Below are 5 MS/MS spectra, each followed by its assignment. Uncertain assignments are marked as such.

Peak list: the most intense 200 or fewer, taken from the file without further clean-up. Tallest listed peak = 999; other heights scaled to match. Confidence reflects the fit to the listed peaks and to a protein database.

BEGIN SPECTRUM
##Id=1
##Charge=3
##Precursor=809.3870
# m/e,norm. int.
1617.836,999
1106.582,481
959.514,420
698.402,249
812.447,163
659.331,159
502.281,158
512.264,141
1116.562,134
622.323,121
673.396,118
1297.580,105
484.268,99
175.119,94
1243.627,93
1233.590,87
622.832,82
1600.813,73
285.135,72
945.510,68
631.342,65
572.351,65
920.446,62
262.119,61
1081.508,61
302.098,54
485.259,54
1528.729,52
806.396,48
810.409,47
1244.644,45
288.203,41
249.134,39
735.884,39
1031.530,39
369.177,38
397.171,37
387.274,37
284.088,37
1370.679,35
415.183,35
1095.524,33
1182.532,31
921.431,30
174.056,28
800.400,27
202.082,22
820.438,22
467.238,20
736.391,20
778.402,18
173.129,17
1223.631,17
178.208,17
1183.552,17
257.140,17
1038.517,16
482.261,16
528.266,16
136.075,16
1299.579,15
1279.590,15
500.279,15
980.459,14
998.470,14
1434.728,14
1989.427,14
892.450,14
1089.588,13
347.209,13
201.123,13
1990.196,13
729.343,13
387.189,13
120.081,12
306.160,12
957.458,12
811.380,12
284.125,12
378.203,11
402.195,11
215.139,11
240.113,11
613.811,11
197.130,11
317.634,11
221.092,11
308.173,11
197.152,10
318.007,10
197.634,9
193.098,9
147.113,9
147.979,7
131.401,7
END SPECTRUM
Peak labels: y1 at 175.12 | y2 at 288.20 | y3 at 387.27 | y5 at 572.35 | y6 at 673.40 | y7 at 820.44 | y8 at 1038.52 | y9 at 1095.52 | y11 at 1297.58 | b3 at 302.10 | b4 at 415.18 | b5 at 528.27 | b7 at 729.34 | y9-64 at 1031.53 | y11-64 at 1233.59 | y11-18 at 1279.59 | b3-18 at 284.09 | b4-18 at 397.17 | b8-17 at 811.38 | b10-18 at 998.47 | a4 at 387.19
First choice: EGDLISNVTSIDSGW(diox)M(ox)TGQVLR [40%]

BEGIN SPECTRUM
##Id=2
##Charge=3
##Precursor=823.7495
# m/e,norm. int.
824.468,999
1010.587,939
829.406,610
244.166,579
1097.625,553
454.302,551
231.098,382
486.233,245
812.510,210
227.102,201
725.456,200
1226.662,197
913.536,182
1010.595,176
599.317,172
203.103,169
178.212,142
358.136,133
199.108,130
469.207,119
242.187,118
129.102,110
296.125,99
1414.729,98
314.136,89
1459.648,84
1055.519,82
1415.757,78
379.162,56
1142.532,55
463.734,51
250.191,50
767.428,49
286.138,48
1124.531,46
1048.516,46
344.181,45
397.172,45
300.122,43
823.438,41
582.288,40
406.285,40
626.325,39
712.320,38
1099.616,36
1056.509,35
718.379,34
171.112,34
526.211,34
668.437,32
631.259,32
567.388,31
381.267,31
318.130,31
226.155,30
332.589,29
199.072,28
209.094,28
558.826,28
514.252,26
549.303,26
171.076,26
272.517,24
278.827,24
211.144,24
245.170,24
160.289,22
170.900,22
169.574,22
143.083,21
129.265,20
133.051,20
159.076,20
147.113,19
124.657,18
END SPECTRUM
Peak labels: y1 at 147.11 | y2 at 244.17 | y4 at 454.30 | y5 at 567.39 | y6 at 668.44 | y7 at 725.46 | y9 at 913.54 | y10 at 1010.59 | y11 at 1097.63 | y12 at 1226.66 | y14 at 1414.73 | b2 at 231.10 | b3 at 344.18 | b8 at 829.41 | b9^2 at 463.73 | b11 at 1142.53 | b14 at 1459.65 | y1-18 at 129.10 | y2-18 at 226.16 | b11-18 at 1124.53 | a2 at 203.10 | int(GT) at 159.08 | int(PT-28) at 171.11 | int(PT) at 199.11 | int(PE-18) at 209.09 | int(LP) at 211.14 | int(PE) at 227.10 | int(LK) at 242.19 | int(SPT) at 286.14 | int(PES-18) at 296.13 | int(EST-18) at 300.12 | int(PES) at 314.14 | int(EST) at 318.13 | int(N(deam)GGQ) at 358.14 | int(PESTES) at 631.26 | y2 iso1 at 245.17
First choice: TELKN(deam)GGQPESTESPTSGTLPLPK [90%]

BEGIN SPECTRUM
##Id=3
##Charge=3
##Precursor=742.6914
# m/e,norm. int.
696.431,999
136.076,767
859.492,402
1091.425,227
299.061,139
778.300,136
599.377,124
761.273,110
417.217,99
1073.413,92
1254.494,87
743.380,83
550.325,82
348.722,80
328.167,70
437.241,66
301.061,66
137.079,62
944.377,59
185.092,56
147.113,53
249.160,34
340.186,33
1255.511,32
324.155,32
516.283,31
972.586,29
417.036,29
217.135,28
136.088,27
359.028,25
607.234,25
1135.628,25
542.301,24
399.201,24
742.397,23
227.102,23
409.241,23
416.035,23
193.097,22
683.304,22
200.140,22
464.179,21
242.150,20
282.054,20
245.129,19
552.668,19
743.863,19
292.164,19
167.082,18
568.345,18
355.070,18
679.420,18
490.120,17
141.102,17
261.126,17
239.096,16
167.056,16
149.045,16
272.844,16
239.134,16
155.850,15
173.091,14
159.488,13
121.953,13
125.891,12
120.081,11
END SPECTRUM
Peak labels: y1 at 147.11 | y5 at 599.38 | y6 at 696.43 | y6^2 at 348.72 | y7 at 859.49 | y8 at 972.59 | y9 at 1135.63 | b5 at 607.23 | b7 at 778.30 | b10 at 1091.43 | b11 at 1254.49 | b7-17 at 761.27 | b9-18 at 944.38 | b10-18 at 1073.41 | int(PS-18) at 167.08 | int(PS) at 185.09 | int(PE) at 227.10 | int(PPE) at 324.16 | int(PEI) at 340.19 | int(PPEI) at 437.24 | int(PPEIL) at 550.33 | imm(Y) at 136.08 | imm(Y) iso1 at 137.08
First choice: YN(deam)NVDGNPSEYLYPPEILK [55%]; alternatively YNN(deam)VDGNPSEYLYPPEILK [25%]
Localization is not certain.

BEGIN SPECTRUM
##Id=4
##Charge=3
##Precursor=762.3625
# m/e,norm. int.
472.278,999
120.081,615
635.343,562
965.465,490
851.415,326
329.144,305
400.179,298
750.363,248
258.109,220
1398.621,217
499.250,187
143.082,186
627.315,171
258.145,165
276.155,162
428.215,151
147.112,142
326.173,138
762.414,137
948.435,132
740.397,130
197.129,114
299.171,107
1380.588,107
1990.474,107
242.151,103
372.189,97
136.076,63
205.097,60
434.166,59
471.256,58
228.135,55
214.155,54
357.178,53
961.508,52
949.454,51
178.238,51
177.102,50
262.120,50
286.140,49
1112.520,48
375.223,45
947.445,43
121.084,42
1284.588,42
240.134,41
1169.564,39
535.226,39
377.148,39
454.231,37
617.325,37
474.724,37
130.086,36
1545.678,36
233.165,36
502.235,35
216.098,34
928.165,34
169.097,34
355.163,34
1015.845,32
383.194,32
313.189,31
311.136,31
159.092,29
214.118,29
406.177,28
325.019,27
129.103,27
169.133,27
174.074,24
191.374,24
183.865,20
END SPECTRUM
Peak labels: y1 at 147.11 | y2 at 276.16 | y3 at 375.22 | y4 at 472.28 | y5 at 635.34 | y6 at 750.36 | y7 at 851.42 | y8 at 965.47 | y9 at 1112.52 | y10 at 1169.56 | y11 at 1284.59 | y13 at 1398.62 | y14 at 1545.68 | b2 at 143.08 | b3 at 214.12 | b4 at 329.14 | b5 at 400.18 | b6 at 499.25 | b7 at 627.32 | b8 at 740.40 | y1-18 at 129.10 | y1-17 at 130.09 | y2-18 at 258.15 | y5-18 at 617.33 | y8-18 at 947.45 | y8-17 at 948.44 | y8-17^2 at 474.72 | y13-18 at 1380.59 | b4-18 at 311.14 | a5 at 372.19 | a6 at 471.26 | int(PV-28) at 169.13 | int(FG-28) at 177.10 | int(PV) at 197.13 | int(FG) at 205.10 | int(QI-28) at 214.16 | int(NT) at 216.10 | int(VQ) at 228.14 | int(QI) at 242.15 | int(AAD) at 258.11 | int(FN) at 262.12 | int(DAV) at 286.14 | int(AVQ) at 299.17 | int(PVE) at 326.17 | int(ADAV) at 357.18 | int(FGGN(deam)) at 377.15 | int(N(deam)GFN) at 434.17 | imm(F) at 120.08 | imm(Y) at 136.08 | imm(F) iso1 at 121.08
First choice: AAADAVQIFGGN(deam)GFNTDYPVEK [98%]

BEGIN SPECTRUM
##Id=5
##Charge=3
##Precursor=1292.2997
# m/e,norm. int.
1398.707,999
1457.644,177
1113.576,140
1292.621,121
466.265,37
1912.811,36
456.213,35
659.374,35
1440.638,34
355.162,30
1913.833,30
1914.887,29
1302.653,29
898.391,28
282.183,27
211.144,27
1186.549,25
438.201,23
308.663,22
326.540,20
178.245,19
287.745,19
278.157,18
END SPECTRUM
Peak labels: y6 at 659.37 | y10 at 1113.58 | y13 at 1398.71 | b14 at 1457.64 | b14-17 at 1440.64 | int(PL) at 211.14 | int(PLA) at 282.18 | int(PQE) at 355.16 | int(PSPLA) at 466.27
First choice: VGN(deam)GPVDTREESNTPQETPSPLAVPSTPDLEVQTSPK [55%]; alternatively VGNGPVDTREESN(deam)TPQETPSPLAVPSTPDLEVQTSPK [5%]

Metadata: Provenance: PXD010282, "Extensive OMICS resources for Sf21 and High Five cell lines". The study's record names Spodoptera frugiperda and Trichoplusia ni. Enzyme used for proteolysis: trypsin. These are deconvoluted peaks, so an ion of higher charge, the precursor included, can appear at its 1+ m/z.